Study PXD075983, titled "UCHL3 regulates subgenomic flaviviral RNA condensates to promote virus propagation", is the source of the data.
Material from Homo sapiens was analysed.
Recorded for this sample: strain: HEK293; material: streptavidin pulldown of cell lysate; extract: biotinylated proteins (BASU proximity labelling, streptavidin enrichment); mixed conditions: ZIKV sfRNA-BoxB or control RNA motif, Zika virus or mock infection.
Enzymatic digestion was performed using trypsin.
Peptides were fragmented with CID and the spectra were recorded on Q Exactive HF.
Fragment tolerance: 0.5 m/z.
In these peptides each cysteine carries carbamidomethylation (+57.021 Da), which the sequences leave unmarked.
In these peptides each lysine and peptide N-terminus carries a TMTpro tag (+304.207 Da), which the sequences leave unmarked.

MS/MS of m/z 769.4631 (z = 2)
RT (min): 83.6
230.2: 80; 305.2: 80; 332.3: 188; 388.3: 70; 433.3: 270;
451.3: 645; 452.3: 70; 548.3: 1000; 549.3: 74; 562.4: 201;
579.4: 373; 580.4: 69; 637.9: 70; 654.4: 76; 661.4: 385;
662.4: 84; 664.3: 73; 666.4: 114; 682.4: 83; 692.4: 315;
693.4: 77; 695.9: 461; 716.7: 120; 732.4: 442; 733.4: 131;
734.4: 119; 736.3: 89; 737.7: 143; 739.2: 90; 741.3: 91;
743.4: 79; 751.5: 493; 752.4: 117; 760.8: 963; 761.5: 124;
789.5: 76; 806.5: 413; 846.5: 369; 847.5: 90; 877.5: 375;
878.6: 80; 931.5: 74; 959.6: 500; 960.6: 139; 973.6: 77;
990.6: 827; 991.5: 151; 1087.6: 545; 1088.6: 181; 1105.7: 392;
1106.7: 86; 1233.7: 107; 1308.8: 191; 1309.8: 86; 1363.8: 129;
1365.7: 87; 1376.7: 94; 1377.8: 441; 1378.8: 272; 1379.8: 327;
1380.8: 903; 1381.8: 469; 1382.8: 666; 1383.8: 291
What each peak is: y1 +K = 451.3 | y2 +Q = 579.4 | y3 +L = 692.4 | y4 +N = 806.5 | y5 +A = 877.5 | y6 +L = 990.6 | y7 +D = 1105.7 | b1 +Q = 433.3 | b2 +D = 548.3 | b3 +L = 661.4 | b4 +A = 732.4 | b5 +N = 846.5 | b6 +L = 959.6 | b7 +Q = 1087.6 | y2-NH3 = 562.4 | y4-NH3 = 789.5 | y6-NH3 = 973.6 | a6 = 931.5 | prec-H2O^2 = 760.8 | y1 isotope = 452.3 | b2 isotope = 549.3 | y2 isotope = 580.4 | b3 isotope = 662.4 | y3 isotope = 693.4 | b4 isotope = 733.4 | b5 isotope = 847.5 | y5 isotope = 878.6 | b6 isotope = 960.6 | y6 isotope = 991.5 | y7 isotope = 1106.7
Potential peptides:
  QDLANLQK	0.99
Formula: C55[13C]14H118N14[15N]4O20
Backbone bonds with an ion: 7 of 7
From protein: A-kinase anchor protein 13 (AKAP13, Q12802)
Protein positions: 2582-2589
Order taken from the database: none